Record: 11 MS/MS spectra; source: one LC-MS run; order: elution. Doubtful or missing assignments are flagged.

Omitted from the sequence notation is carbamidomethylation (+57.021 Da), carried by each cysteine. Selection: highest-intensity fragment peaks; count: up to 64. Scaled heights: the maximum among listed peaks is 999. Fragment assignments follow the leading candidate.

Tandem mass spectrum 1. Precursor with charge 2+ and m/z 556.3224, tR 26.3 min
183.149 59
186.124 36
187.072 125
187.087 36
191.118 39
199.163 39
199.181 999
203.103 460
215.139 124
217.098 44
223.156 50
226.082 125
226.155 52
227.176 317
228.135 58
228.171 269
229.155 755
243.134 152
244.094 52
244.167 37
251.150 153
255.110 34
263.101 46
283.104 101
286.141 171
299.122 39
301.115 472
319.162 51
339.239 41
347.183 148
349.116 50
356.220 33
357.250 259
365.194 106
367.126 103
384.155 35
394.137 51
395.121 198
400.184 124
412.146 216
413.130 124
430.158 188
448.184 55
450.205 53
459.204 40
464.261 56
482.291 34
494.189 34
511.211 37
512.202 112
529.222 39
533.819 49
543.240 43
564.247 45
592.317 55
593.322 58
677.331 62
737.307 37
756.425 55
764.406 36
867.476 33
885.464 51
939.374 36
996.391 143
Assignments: 229.155 (y2 +PL), 357.250 (y3 +K), 756.425 (y7), 885.464 (y8 +E), 227.176 (b2 +IL), 356.220 (b3 +E), 339.239 (y3-H2O), 199.181 (a2), 283.104 (internal ENG-H2O), 286.141 (internal GEV), 301.115 (internal ENG), 400.184 (internal NGEV), 430.158 (internal ENGE)
Rank 1: ILENGEVKPL (0.25) or another sequence or form (0.75)

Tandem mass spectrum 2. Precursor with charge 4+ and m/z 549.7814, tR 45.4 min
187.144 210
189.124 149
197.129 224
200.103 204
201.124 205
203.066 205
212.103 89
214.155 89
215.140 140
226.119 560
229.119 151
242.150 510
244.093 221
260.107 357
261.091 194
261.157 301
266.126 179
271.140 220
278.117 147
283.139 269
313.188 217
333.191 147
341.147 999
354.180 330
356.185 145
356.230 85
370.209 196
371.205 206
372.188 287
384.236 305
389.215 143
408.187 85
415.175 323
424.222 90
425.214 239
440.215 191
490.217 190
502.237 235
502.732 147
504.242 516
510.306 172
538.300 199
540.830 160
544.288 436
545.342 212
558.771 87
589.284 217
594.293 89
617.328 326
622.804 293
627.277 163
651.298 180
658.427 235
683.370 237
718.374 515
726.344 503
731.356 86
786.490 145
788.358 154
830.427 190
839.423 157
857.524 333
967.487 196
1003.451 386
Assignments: 278.117 (y2 +QM), 415.175 (y3 +H), 651.298 (y5 +HV), 788.358 (y6 +H), 1003.451 (y9 +SGA), 502.237 (y9++), 558.771 (y10++ +I), 594.293 (y11++ +A), 622.804 (y12++ +G), 203.066 (b2 +SD), 726.344 (b8), 839.423 (b9 +I), 260.107 (y2-H2O), 261.091 (y2-NH3)
Rank 1: SDVPQGAAILGAISGAHHVHQM (0.99)
Calculated mass: 2195.0906 Da; Cleavages seen: 11 of 21; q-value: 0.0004

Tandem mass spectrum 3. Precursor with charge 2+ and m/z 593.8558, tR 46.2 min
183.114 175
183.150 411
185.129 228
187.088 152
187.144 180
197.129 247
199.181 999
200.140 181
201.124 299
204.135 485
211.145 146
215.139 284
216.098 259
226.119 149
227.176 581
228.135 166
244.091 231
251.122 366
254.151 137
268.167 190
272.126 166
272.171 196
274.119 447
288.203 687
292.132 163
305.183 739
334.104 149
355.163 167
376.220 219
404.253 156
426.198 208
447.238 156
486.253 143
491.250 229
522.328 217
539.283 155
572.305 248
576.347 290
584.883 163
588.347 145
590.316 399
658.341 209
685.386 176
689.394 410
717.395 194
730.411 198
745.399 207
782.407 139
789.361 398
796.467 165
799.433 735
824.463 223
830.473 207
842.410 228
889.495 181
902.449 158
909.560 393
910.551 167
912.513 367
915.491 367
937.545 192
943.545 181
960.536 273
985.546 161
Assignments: 204.135 (y2 +GK), 305.183 (y3 +T), 404.253 (y4 +V), 889.495 (y9), 960.536 (y10 +A), 227.176 (b2 +LL), 199.181 (a2)
Rank 1: LLAAEITAVTGK (0.70) or another sequence or form (0.30)

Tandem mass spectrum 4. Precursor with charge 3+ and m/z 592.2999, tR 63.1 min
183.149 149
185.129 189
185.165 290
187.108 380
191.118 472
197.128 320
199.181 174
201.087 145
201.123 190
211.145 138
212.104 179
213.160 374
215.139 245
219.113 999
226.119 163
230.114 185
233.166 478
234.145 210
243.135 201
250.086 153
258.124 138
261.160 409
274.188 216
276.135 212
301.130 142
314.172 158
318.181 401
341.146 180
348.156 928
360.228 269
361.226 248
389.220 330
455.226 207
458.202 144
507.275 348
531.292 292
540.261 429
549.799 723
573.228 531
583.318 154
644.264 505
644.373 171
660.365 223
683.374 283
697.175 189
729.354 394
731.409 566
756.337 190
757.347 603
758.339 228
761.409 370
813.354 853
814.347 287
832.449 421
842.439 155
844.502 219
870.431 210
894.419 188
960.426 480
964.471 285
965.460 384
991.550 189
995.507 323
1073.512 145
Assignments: 540.261 (y4), 756.337 (y6 +SE), 813.354 (y7 +G), 960.426 (y8 +F), 1073.512 (y9 +L), 230.114 (b3 +TAG), 212.104 (b3-H2O), 455.226 (b6-H2O), 757.347 (y6 isotope)
Rank 1: TAGVGSVQLFGSEYAMR with an M+2 precursor (0.90)
Calculated mass: 1771.8563 Da; Cleavages seen: 6 of 16; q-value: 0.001

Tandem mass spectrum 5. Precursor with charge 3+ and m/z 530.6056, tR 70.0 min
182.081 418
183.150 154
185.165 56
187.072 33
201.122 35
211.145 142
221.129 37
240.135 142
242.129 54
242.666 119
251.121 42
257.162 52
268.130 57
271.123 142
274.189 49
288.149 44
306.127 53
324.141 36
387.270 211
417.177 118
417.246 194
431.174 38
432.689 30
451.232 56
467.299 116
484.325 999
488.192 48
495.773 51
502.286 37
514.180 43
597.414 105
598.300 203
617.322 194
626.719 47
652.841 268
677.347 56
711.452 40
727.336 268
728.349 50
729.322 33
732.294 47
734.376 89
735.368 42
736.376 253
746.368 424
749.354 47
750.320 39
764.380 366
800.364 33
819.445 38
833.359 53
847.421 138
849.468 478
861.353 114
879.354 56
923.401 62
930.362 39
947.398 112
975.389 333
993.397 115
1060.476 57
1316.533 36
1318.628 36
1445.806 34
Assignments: 274.189 (y2 +VR), 387.270 (y3 +L), 484.325 (y4 +P), 242.666 (y4++), 597.414 (y5 +L), 711.452 (y6 +N), 495.773 (y9++ +AGE(na)), 617.322 (y11++ +GW), 652.841 (y12++ +A), 187.072 (b2 +EG), 728.349 (b8), 879.354 (b9 +E(na)), 993.397 (b10 +N), 257.162 (y2-NH3), 467.299 (y4-NH3), 268.130 (b3-H2O), 861.353 (b9-H2O), 975.389 (b10-H2O)
Rank 1: EGVAGWAGENLPLVR with a sodium ion in place of a proton (+21.982 Da) (unlocalised) (0.90)

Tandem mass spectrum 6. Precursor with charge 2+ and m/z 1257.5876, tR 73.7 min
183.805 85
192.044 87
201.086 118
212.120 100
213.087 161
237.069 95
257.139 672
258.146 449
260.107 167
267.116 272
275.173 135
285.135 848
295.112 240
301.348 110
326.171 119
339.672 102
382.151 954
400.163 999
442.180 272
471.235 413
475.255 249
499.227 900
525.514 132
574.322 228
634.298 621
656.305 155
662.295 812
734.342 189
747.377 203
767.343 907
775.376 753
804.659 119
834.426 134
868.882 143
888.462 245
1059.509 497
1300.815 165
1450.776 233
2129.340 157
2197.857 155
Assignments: 275.173 (y2 +QK), 475.255 (y4 +AE), 574.322 (y5 +V), 734.342 (y6 +C), 1059.509 (y9 +PDI), 285.135 (b2 +HF), 400.163 (b3 +D), 499.227 (b4 +V), 662.295 (b5 +Y), 775.376 (b6 +I), 888.462 (b7 +L), 258.146 (y2-NH3), 382.151 (b3-H2O), 767.343 (b13-H2O++), 257.139 (a2), 471.235 (a4), 634.298 (a5), 201.086 (internal AE), 213.087 (internal PD), 260.107 (internal CV), 326.171 (internal PDI), 656.305 (internal PDICVA)
Rank 1: HFDVYILSDSYNPDICVAEQK with an M+1 precursor (0.98)
Calculated mass: 2512.1580 Da; Cleavages seen: 11 of 20; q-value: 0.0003

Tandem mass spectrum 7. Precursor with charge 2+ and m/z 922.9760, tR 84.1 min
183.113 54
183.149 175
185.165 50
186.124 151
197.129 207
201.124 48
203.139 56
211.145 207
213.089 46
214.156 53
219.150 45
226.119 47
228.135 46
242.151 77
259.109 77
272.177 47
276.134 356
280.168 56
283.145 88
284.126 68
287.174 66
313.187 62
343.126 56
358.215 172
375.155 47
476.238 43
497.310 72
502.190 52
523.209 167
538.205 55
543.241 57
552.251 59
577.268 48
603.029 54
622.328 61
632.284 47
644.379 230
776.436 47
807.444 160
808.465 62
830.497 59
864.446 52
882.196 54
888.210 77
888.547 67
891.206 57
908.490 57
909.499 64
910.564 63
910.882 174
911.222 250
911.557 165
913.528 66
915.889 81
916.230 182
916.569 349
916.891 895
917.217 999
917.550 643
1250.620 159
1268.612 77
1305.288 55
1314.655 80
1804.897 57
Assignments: 203.139 (y2 +IA), 287.174 (b3 +TGK), 497.310 (b5 +PI), 644.379 (b6 +F), 807.444 (b7 +Y), 908.490 (b8 +T), 1268.612 (b12), 313.187 (y3-H2O), 1250.620 (b12-H2O), 909.499 (b8 isotope)
Rank 1: TGKPIFYTSADSVFQIA (0.90)
Calculated mass: 1843.9356 Da; Cleavages seen: 7 of 16; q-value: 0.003

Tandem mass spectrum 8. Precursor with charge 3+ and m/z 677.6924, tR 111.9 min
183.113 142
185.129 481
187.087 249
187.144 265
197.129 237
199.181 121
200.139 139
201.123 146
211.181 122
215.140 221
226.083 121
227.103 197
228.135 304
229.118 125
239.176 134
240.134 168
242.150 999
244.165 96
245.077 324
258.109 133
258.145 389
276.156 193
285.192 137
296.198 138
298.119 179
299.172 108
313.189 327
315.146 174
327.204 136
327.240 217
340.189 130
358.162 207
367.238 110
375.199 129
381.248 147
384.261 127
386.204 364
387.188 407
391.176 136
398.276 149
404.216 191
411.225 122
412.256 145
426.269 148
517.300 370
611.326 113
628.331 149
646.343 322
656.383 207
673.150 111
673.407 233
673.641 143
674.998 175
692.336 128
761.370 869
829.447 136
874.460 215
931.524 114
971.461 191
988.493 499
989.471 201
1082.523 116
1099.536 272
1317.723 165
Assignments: 276.156 (y2 +EK), 404.216 (y3 +Q), 517.300 (y4 +L), 646.343 (y5 +E), 761.370 (y6 +D), 874.460 (y7 +L), 988.493 (y8 +N), 185.129 (b2 +LA), 242.150 (b3 +G), 426.269 (b5 +LA), 258.145 (y2-H2O), 386.204 (y3-H2O), 387.188 (y3-NH3), 628.331 (y5-H2O), 1099.536 (y9-NH3), 398.276 (a5), 200.139 (internal NL-CO), 201.123 (internal LD-CO), 228.135 (internal NL), 229.118 (internal LD), 245.077 (internal DE), 258.109 (internal QE), 313.189 (internal AGLA), 315.146 (internal WQ), 358.162 (internal LDE), 391.176 (internal GFW)
Rank 1: LAGLAVGFWQNLDELQEK (0.99)
Calculated mass: 2030.0473 Da; Cleavages seen: 10 of 17; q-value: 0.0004

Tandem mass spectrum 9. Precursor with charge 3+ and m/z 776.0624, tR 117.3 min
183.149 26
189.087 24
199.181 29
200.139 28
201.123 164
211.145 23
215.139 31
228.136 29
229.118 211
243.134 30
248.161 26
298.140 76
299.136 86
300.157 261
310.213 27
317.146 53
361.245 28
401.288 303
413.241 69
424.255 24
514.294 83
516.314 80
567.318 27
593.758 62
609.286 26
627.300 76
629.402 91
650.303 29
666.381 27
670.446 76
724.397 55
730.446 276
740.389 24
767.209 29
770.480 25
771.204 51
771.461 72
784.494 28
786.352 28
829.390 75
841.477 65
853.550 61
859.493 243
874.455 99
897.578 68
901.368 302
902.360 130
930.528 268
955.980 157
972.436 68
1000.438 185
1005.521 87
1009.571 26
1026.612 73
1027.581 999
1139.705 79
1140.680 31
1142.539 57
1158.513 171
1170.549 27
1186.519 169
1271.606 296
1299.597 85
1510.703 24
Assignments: 401.288 (y3 +LIR), 516.314 (y4 +D), 629.402 (y5 +L), 730.446 (y6 +T), 859.493 (y7 +E), 930.528 (y8 +A), 1027.581 (y9 +P), 514.294 (y9++), 874.455 (y15++), 955.980 (y16++ +Y), 1005.521 (y17++ +V), 189.087 (b2 +ST), 317.146 (b3 +Q), 901.368 (b8), 1000.438 (b9 +V), 1186.519 (b10 +W), 1299.597 (b11 +L), 841.477 (y7-H2O), 1009.571 (y9-H2O), 299.136 (b3-H2O), 972.436 (a9), 1271.606 (a11), 183.149 (internal LP-CO), 200.139 (internal QV-CO), 201.123 (internal LD-CO), 211.145 (internal LP), 215.139 (internal TL), 228.136 (internal QV), 229.118 (internal LD), 298.140 (internal PAE), 627.300 (internal PAETLD)
Rank 1: STQVYGQDVWLPAETLDLIR and a sodium ion in place of a proton (+21.982 Da), position not fixed by the fragments (0.90)

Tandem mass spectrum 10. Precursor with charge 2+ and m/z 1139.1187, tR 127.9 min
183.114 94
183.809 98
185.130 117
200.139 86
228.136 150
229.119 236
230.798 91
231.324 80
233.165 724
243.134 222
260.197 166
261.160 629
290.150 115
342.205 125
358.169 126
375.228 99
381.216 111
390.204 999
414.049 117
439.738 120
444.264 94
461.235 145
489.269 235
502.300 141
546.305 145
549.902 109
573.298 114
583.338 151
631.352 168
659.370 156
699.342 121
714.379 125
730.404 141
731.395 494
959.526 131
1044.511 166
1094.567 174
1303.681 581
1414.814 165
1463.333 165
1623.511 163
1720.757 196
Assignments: 260.197 (y2 +IK), 375.228 (y3 +D), 731.395 (y6 +NLE), 1303.681 (y12), 261.160 (b2 +FI), 390.204 (b3 +E), 489.269 (b4 +V), 659.370 (b6 +VA), 730.404 (b7 +A), 714.379 (y6-NH3), 233.165 (a2), 185.130 (internal AL), 200.139 (internal IN-CO), 228.136 (internal IN), 229.119 (internal EV), 243.134 (internal IE), 342.205 (internal IEV)
Rank 1: FIEVVAALEPTFGGINLEDIK with an M+2 precursor (0.90)
Calculated mass: 2274.2148 Da; Cleavages seen: 9 of 20; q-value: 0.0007

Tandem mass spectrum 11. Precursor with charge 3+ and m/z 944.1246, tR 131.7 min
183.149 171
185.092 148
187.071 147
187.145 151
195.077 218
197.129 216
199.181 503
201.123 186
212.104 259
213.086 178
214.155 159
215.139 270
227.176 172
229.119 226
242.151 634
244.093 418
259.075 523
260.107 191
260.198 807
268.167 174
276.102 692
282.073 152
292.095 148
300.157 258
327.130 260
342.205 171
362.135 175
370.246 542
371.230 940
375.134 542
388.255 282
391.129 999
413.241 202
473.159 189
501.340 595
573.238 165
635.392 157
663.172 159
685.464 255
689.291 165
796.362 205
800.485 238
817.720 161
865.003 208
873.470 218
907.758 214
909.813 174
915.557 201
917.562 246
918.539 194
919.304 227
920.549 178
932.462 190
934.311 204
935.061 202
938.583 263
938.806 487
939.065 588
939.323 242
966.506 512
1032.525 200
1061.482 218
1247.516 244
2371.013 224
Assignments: 260.198 (y2 +LK), 388.255 (y3 +Q), 501.340 (y4 +I), 685.464 (y6 +AL), 800.485 (y7 +D), 873.470 (y15++), 966.506 (y17++ +AD), 276.102 (b2 +M(ox)Q), 391.129 (b3 +D), 370.246 (y3-H2O), 371.230 (y3-NH3), 212.104 (b2-CH4SO), 259.075 (b2-NH3), 327.130 (b3-CH4SO), 300.157 (internal LDA), 342.205 (internal LLD), 413.241 (internal LLDA)
Rank 1: M(ox)QDYTLEADEGRDMMLLDALIQLK with an M+2 precursor (0.90)
Calculated mass: 2827.3442 Da; Cleavages seen: 9 of 23; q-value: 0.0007

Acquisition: Experimental condition: organism: Escherichia coli prey with Bdellovibrio bacteriovorus predator; strain: B. bacteriovorus HD100 Δbd0875 on E. coli S17-1; material: empty bdelloplasts enriched by Percoll gradient; genotype: predator deletion of bd0875 (MIDAS adhesin). Enzyme: trypsin. Data were collected with HCD fragmentation on Q Exactive.